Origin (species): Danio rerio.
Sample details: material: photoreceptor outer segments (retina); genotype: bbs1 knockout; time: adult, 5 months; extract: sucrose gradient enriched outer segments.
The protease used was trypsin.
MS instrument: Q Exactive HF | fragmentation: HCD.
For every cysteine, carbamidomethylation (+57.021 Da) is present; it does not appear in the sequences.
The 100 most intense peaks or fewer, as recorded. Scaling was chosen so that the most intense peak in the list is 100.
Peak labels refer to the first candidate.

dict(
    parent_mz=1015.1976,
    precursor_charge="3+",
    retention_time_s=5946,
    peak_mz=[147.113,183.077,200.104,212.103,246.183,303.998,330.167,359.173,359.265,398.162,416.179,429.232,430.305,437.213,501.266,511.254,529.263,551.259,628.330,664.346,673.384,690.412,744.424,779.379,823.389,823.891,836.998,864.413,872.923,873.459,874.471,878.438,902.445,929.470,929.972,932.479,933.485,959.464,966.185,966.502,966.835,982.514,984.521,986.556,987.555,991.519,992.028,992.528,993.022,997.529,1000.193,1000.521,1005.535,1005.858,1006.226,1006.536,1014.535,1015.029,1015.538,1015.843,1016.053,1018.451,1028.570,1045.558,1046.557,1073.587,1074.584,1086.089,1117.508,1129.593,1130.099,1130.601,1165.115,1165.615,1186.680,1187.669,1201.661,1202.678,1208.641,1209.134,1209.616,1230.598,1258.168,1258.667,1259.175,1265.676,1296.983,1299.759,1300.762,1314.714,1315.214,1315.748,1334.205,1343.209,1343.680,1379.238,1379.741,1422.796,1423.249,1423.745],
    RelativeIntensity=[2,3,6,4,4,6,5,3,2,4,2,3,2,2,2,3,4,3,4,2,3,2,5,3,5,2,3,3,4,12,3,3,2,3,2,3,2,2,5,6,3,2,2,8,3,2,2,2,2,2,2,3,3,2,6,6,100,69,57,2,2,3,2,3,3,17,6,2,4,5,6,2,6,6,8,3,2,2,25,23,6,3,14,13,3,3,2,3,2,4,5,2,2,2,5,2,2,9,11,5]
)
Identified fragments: 1208.641 (y23(2+)); 1209.134 (y23(2+) isotope); 1073.587 (y10); 1258.168 (y24(2+)); 1258.667 (y24(2+) isotope); 873.459 (y8); 986.556 (y9); 1186.680 (y11); 200.104 (b2); 1165.115 (y22(2+)); 1074.584 (y10 isotope); 1130.099 (y21(2+) isotope); 1165.615 (y22(2+) isotope); 1315.214 (y25(2+) isotope); 823.389 (b16(2+)); 1129.593 (y21(2+)); 744.424 (y7); 330.167 (internal-SEL); 872.923 (b17(2+)); 628.330 (b6); 1117.508 (b11); 1314.714 (y25(2+)); 246.183 (y2); 529.263 (b5); 398.162 (b4-H2O); 183.077 (b2-NH3); 1299.759 (y12); 929.470 (b18(2+)); 1259.175 (y24(2+) 2nd isotope); 673.384 (y6); 429.232 (internal-SELV); 864.413 (b17-NH3(2+)); 987.555 (y9 isotope); 511.254 (b5-H2O); 1086.089 (y20(2+)); 359.265 (y3); 929.972 (b18(2+) isotope); 1130.601 (y21(2+) 2nd isotope); 1028.570 (y19(2+)); 430.305 (y4); 147.113 (y1); 823.891 (b16(2+) isotope); 1379.238 (y26(2+)); 416.179 (b4); 1300.762 (y12 isotope); 1379.741 (y26(2+) isotope); 501.266 (a5); 991.519 (y28(3+))
Suggested sequence: AQSELVSASDEATRAEVLISIEANEAIVK (confidence 99%)
Theoretical neutral mass: 3042.5721 Da | Bond coverage: 23 of 28 | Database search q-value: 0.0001 | Protein's organism: Danio rerio | Neutral mass: 3042.571 Da | Order not shown by the fragments: A12-E16, N24-E25